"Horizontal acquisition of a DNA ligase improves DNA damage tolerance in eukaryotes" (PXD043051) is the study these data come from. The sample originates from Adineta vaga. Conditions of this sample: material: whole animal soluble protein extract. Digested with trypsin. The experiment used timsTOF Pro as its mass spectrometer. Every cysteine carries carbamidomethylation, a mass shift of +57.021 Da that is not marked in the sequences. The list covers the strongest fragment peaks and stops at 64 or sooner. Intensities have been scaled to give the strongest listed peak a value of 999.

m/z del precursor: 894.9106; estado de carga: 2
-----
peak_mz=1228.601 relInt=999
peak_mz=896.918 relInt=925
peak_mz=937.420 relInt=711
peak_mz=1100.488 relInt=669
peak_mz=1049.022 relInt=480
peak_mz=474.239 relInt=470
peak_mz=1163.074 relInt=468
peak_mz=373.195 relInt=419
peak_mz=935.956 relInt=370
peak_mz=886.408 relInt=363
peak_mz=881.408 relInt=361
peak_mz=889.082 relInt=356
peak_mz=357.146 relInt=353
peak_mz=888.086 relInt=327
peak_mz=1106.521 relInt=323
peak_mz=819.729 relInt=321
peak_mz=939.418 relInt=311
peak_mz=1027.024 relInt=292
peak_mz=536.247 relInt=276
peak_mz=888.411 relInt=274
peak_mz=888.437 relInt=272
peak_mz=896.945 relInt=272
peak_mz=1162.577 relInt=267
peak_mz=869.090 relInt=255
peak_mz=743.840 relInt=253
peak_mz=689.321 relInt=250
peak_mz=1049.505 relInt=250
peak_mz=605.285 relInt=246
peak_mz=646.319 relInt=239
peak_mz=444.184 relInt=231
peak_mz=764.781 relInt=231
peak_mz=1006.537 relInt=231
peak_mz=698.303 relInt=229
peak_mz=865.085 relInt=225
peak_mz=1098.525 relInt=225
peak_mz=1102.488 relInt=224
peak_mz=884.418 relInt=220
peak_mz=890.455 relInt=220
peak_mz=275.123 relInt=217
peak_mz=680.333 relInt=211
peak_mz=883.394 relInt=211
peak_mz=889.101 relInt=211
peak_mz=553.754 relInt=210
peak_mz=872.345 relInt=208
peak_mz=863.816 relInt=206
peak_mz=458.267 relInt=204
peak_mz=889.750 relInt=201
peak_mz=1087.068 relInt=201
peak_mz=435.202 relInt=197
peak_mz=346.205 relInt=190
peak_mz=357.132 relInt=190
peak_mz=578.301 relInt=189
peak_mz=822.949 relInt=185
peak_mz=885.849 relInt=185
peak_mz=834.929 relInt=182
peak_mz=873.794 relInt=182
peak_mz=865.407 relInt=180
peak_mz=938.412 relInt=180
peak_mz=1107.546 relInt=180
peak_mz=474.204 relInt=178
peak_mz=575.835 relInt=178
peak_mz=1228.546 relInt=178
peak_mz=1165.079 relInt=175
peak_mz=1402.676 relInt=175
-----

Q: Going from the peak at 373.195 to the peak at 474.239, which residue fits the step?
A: The spacing comes out at 101.044. That corresponds to threonine (T), residue mass 101.048.

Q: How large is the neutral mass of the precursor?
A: 1787.807 Da [(m/z − 1.00728) × 2].

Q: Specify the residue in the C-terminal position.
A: R = arginine.

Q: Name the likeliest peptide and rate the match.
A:
1. CIVTSQYGWSATMER: near certain

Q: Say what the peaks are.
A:
373.195 → b3
435.202 → y3
474.239 → b4
536.247 → y4
689.321 → b6
886.408 → p-NH3 2+
937.420 → y8
1100.488 → y9
1228.546 → y10

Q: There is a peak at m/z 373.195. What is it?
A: The peak at m/z 373.195 is assigned to b3, which represents the first 3 residues (CIV), charge 1+.

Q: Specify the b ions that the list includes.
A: b3, b4 and b6.

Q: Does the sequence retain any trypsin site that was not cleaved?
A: None present.

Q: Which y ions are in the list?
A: y3, y4, y8, y9 and y10.